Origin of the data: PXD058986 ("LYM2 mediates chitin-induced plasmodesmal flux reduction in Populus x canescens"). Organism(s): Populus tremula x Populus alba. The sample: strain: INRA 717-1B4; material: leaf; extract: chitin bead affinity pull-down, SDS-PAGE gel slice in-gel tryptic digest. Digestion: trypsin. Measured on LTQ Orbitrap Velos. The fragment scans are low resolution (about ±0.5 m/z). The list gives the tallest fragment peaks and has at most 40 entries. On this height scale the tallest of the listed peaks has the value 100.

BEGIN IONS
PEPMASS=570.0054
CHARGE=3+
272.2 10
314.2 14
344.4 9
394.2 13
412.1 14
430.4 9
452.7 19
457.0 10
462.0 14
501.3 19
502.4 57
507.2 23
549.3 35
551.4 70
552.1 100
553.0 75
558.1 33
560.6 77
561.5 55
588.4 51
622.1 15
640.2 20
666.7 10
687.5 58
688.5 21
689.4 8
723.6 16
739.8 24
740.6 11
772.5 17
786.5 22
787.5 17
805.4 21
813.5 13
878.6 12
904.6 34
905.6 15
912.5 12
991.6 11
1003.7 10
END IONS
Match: ETAQKPPAVVVSAALVK [99%]
Chemical formula: C77H134N20O23; Theoretical neutral mass: 1706.9931 Da; Explained intensity: 46%; Cleavages seen: 7 of 16; Observed mass: 1706.994 Da; Order taken from the database: E1-T2, A3-K5, P6-V9, A14-K17
Peaks accounted for:
y7 2+	344.4
y8 2+	394.2
b4-H2O or b8 2+	412.1
y4	430.4
b9-H2O 2+	452.7
b9 2+	462.0
y5	501.3
b10-H2O 2+	502.4
b5	558.1
b11 2+	560.6
y6	588.4
y13 2+ or b13 2+	640.2
y7	687.5
y7 13C	688.5
y15 2+	739.8
b16-H2O 2+	772.5
y8	786.5
b8-H2O	805.4